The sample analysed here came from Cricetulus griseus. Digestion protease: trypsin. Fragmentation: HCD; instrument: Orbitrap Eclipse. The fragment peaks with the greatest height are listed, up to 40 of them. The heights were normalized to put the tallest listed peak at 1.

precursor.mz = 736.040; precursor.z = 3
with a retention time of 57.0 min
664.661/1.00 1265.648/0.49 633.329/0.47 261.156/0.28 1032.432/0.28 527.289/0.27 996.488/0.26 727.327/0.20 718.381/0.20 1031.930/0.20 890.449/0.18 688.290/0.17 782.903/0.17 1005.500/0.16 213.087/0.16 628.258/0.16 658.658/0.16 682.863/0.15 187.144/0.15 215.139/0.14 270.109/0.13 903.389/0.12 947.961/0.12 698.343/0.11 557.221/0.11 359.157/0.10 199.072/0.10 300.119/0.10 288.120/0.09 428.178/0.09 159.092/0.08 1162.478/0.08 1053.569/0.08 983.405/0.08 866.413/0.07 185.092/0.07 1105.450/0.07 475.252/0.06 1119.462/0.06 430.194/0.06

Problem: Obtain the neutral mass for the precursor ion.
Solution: With 1.00728 as the proton mass, (m/z − 1.00728) × 3 = 2205.098 Da.

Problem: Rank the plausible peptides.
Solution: ITPDSQEAVPDLPRPDVDNK
ID confidence: 99%

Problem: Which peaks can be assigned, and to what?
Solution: internal-PD-CO 185.092, a2 187.144, internal-PD 213.087, b2 215.139, y2 261.156, internal-PDS 300.119, y3-NH3 359.157, internal-PDSQ 428.178, y4 475.252, y9++ 527.289, internal-PDSQE 557.221, internal-PDSQEA 628.258, y11++ 633.329, y18+++ 664.661, y12++ 682.863, y19+++ 698.343, y13++ 718.381, y14++ 782.903, y16++ 890.449, y17++ 947.961, y18++ 996.488, y9 1053.569, y11 1265.648